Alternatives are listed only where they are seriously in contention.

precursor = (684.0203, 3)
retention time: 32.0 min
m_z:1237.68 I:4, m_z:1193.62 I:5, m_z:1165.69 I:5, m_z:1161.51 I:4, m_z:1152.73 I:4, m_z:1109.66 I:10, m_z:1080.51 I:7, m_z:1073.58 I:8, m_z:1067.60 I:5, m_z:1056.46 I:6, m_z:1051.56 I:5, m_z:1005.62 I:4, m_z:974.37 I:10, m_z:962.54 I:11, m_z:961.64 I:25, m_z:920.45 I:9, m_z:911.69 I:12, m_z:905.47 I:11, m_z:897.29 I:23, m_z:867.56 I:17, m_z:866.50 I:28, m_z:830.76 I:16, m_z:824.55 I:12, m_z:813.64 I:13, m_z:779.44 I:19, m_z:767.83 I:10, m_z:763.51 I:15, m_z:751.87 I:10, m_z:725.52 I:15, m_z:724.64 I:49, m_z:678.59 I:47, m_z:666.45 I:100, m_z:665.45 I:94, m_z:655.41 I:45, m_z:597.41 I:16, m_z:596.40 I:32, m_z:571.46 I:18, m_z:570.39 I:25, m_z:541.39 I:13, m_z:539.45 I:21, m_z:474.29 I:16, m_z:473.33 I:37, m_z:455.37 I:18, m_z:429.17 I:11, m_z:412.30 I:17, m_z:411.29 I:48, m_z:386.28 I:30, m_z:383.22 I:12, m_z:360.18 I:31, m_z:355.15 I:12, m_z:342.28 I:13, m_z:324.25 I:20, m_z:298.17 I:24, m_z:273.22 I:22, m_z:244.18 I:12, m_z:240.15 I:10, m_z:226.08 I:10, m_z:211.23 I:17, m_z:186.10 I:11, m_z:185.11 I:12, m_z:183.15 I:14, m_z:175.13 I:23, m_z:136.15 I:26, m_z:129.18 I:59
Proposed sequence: KEETDPLQDKSISLYQR (99%)
PTMs: none | Cleavages seen: 10 of 16 | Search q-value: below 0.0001 | Source protein: Protein FAM210A (Fam210a, Q8BGY7) | Residues whose order the peaks leave open: E3-D5, P6-L7, S13-Q16
Annotation: 175.13 is y1; 666.45 is y5; 779.44 is y6; 866.50 is y7; 1109.66 is y9; 1237.68 is y10; 724.64 is y12^2+; 897.29 is y15^2+; 961.64 is y16^2+; 1056.46 is b9; 240.15 is b2-18; 136.15 is Y immonium; 867.56 is y7 M+1

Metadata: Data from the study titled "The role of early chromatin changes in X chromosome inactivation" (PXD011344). Organism of origin: Mus musculus. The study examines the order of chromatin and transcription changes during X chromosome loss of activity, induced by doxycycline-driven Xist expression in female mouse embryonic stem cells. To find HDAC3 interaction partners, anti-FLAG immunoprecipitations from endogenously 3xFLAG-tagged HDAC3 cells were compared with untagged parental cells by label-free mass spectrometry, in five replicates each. Protease: trypsin. MS2 spectra: HCD, acquired on Orbitrap Fusion. Fragment tolerance: 0.5 m/z.